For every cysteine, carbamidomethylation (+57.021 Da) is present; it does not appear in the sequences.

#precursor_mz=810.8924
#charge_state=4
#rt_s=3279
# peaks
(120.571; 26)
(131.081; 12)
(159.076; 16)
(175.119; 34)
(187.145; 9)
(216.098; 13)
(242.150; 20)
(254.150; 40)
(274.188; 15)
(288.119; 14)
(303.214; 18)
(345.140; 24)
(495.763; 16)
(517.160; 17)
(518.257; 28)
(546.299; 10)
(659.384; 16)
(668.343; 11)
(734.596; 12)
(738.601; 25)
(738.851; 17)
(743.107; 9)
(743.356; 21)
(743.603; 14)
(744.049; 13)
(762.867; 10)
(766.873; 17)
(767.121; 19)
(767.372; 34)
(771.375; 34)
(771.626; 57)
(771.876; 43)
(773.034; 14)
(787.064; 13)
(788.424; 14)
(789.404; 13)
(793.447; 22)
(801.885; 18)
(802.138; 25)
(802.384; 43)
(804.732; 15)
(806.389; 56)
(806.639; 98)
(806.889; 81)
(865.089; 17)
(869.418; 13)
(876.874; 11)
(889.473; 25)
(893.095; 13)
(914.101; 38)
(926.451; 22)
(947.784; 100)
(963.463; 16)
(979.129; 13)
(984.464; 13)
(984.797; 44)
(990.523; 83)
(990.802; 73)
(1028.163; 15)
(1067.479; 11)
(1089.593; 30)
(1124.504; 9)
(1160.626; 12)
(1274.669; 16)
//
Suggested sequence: GTLQTM(ox)M(diox)AENIRDNTELNAVTTELQDRK, 75%
Marked peaks: y24^3+ at 947.784, precursor-NH3^4+ at 806.639, y8 at 990.523, precursor-NH3^4+ 13C at 806.889, y26^4+ 13C at 771.626, precursor-H2O^4+ at 806.389, y26^4+ 13C2 at 771.876, b3-H2O at 254.150, y23^3+ at 914.101, y26^4+ at 771.375, y9 at 1089.593, y7 at 889.473, int NTE at 345.140, y25^4+ 13C at 743.356, int LQ at 242.150, y2 at 303.214, y22^3+ at 865.089, b2 at 159.076, y8^2+ at 495.763, y11 at 1274.669, y5 at 659.384, y26^3+ at 1028.163, y6 at 788.424, y25^4+ 13C2 at 743.603, y20^3+ at 787.064, y19^3+ at 744.049, int NT at 216.098, y10 at 1160.626, a2 at 131.081, y17^3+ at 668.343, b19-H2O^2+ at 1067.479, y4 at 546.299, y25^4+ at 743.107

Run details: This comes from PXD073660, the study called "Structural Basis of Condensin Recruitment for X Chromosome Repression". The sample was taken from Caenorhabditis elegans. Conditions of this sample: treatment: BS3 cross-linking; dose: 0.5 mM BS3; extract: in-gel trypsin digest of cross-linked bands. Protein digestion was performed with trypsin. The instrument in this experiment was Orbitrap Ascend.